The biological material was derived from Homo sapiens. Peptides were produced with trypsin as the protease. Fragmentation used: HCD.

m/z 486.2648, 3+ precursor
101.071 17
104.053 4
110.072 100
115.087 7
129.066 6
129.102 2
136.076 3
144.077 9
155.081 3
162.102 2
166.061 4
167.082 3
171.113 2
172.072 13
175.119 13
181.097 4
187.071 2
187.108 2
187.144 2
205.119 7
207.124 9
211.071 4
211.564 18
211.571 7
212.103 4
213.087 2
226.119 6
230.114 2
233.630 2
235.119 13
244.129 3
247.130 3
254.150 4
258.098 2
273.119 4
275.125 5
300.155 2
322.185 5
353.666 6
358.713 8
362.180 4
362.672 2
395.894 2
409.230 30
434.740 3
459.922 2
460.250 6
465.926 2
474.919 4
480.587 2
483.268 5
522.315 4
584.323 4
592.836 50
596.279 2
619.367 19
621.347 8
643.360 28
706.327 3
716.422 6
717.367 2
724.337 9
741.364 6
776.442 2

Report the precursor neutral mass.
Multiplying (m/z − 1.00728) by 3 gives a neutral mass of 1455.773 Da.

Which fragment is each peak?
- 101.071: imm(Q)
- 110.072: imm(H)
- 144.077: a1
- 172.072: b1
- 175.119: y1
- 205.119: y3++
- 207.124: int PH-CO
- 226.119: int QP
- 235.119: int PH
- 273.119: b2
- 358.713: y6++
- 362.180: b6-H2O++
- 362.672: b6-NH3++
- 409.230: y3
- 480.587: precursor-NH3+++
- 522.315: y4
- 584.323: y10-NH3++
- 592.836: y10++
- 596.279: b5-NH3
- 619.367: y5
- 643.360: y11++
- 716.422: y6
- 724.337: b6-NH3
- 741.364: b6

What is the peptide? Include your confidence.
(carb)-QTPSRQPPLPHR
Assignment confidence: 99%
Competing matches: -

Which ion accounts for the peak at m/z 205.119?
Peak m/z 205.119 -> y3++: the last 3 residues (PHR), charge 2+.